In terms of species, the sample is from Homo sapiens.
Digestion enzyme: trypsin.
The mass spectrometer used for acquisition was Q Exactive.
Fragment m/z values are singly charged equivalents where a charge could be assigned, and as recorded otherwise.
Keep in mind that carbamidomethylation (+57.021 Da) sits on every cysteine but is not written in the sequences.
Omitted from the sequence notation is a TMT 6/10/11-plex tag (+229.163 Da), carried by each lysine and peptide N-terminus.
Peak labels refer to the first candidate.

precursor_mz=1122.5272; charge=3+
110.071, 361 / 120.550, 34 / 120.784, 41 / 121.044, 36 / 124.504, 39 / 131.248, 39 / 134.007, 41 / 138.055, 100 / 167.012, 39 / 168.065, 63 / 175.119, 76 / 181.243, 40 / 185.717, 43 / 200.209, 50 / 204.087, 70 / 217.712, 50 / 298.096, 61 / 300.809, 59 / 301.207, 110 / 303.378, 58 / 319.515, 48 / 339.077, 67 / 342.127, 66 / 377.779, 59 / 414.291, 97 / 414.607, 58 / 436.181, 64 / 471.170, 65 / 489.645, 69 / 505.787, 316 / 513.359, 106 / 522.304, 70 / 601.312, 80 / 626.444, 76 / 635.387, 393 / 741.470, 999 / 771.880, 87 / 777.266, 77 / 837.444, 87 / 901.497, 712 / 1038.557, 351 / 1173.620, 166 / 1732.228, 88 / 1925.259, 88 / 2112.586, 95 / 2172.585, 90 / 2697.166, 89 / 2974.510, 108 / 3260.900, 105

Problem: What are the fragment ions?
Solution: 175.12 [y1] | 522.30 [y4] | 635.39 [y5] | 837.44 [y7] | 301.21 [b1] | 414.29 [b2] | 513.36 [b3] | 626.44 [b4] | 741.47 [b5] | 901.50 [b6] | 1038.56 [b7] | 601.31 [b8++] | 771.88 [b11++] | 298.10 [int CH] | 342.13 [int PED] | 471.17 [int PEDE] | 110.07 [immonium H]

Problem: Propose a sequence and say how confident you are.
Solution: ALVLDCHYPEDEVGQEDEAESDIFSIR (99%)

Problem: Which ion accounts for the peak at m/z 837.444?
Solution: m/z 837.444 represents y7, namely the last 7 residues (SDIFSIR), charge 1+.

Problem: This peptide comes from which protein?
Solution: Complement component 1 Q subcomponent-binding protein, mitochondrial (C1QBP, Q07021), residues 181 to 207.

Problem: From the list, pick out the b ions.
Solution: b1, b2, b3, b4, b5, b6, b7, b8 and b11.